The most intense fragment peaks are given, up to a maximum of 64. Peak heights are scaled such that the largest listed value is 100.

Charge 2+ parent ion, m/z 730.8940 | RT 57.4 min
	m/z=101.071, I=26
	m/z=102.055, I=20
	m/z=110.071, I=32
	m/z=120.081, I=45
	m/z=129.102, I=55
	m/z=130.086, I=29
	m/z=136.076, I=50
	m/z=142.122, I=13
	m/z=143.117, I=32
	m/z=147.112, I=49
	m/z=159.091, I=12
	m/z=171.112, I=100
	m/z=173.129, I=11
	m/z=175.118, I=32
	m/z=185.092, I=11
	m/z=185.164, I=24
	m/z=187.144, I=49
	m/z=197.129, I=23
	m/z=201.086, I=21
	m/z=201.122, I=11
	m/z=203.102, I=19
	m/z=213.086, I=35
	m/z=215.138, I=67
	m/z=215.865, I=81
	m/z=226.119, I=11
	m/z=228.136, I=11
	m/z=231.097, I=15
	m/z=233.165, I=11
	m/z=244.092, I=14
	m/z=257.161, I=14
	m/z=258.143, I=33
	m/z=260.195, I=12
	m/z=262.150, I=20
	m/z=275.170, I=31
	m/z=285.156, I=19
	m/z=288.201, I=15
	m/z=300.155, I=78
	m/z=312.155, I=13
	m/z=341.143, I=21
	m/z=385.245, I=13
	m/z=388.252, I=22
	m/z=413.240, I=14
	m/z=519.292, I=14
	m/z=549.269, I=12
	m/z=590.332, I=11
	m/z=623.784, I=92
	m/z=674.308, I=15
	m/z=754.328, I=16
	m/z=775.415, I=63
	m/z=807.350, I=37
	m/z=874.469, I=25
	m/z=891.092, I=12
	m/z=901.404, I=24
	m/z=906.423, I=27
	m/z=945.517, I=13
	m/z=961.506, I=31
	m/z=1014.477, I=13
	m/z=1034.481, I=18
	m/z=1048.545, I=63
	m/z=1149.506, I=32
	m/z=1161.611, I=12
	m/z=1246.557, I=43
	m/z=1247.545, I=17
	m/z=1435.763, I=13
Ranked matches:
- VAEISSVGQAMIQK (99%)
Modifications: none | Mass error: +2.0 ppm | Bond coverage: 11 of 13 | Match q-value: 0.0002 | Neutral mass: 1459.773 Da | Stretches of unproven order: V1-A2, G8-Q9
Peak assignments: 171.112: b2, 300.155: b3, 1048.545: y10, 775.415: y7, 129.102: y1-H2O, 147.112: y1, 258.143: y2-NH3, 143.117: a2, 275.170: y2, 961.506: y9, 130.086: y1-NH3, 101.071: immonium Q, 874.469: y8, 388.252: y3, 102.055: immonium E, 285.156: int(VGQ), 413.240: b4, 257.161: y2-H2O, 519.292: y4, 385.245: a4, 1161.611: y11, 590.332: y5

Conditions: enzyme=trypsin. Instrument: Q Exactive HF-X (fragmentation by HCD).